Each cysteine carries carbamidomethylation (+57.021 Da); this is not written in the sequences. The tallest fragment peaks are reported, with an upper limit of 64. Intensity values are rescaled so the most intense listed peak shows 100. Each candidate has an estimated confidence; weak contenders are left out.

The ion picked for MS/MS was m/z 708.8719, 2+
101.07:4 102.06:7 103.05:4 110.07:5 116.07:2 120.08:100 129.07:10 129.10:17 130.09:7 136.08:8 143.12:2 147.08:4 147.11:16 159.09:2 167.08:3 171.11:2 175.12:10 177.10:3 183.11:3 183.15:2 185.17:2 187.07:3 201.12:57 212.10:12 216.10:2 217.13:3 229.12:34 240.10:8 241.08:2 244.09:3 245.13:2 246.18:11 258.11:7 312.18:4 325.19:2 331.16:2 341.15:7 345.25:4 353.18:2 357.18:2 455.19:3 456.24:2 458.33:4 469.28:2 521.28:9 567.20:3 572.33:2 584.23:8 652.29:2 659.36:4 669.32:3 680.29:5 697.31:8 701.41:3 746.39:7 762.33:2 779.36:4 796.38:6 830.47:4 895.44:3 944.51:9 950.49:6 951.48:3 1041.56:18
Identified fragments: 147.11 y1 | 246.18 y2 | 345.25 y3 | 458.33 y4 | 701.41 y6 | 830.47 y7 | 944.51 y8 | 1041.56 y9 | 521.28 y9 2+ | 229.12 b2 | 129.10 y1-H2O | 130.09 y1-NH3 | 201.12 a2 | 212.10 internal-PN | 216.10 internal-NE-CO | 217.13 internal-FP-CO | 244.09 internal-NE | 245.13 internal-FP | 341.15 internal-PNE | 357.18 internal-NEL | 455.19 internal-PNEN | 456.24 internal-NELV | 584.23 internal-PNENE | 697.31 internal-PNENEL | 102.06 Imm-E | 120.08 Imm-F
Ranking:
#1 DLFPNENELVVK (confident)
Molecular formula: C64H101N15O21 | Error: -0.3 ppm | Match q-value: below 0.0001

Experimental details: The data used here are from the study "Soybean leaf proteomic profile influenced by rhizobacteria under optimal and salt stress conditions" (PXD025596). Sample: Glycine max. Sample details: material: leaf; setting: growth chamber, vermiculite; time: 28 days after planting. Cleaved with trypsin. Instrument: Q Exactive HF.